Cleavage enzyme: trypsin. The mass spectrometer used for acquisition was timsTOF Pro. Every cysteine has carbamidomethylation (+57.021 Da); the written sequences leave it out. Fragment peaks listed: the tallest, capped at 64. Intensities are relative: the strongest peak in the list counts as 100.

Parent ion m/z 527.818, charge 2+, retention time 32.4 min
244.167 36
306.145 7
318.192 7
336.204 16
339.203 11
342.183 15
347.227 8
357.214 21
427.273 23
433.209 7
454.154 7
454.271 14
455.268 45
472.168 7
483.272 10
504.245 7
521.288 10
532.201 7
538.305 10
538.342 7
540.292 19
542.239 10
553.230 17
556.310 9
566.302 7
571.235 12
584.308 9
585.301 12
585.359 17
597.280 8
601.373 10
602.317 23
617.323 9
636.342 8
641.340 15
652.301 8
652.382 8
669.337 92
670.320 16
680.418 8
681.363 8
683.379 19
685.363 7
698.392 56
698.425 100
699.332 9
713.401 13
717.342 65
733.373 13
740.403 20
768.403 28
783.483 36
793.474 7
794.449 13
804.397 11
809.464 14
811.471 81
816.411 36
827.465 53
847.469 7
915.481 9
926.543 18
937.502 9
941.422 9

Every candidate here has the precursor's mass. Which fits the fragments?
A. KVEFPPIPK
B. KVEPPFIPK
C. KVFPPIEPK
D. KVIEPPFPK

KVEPPFIPK, listed as B.

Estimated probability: 99%
Fragment assignments: 244.167 y2+ | 339.203 b3-H2O+ | 342.183 int PPF | 357.214 b3+ | 454.271 b4+ | 455.268 int PPFI | 601.373 y5+ | 681.363 b6-NH3+ | 698.392 b6+ | 698.425 y6+ | 783.483 a7+ | 793.474 b7-H2O+ | 794.449 b7-NH3+ | 809.464 y7-H2O+ | 811.471 b7+ | 827.465 y7+ | 926.543 y8+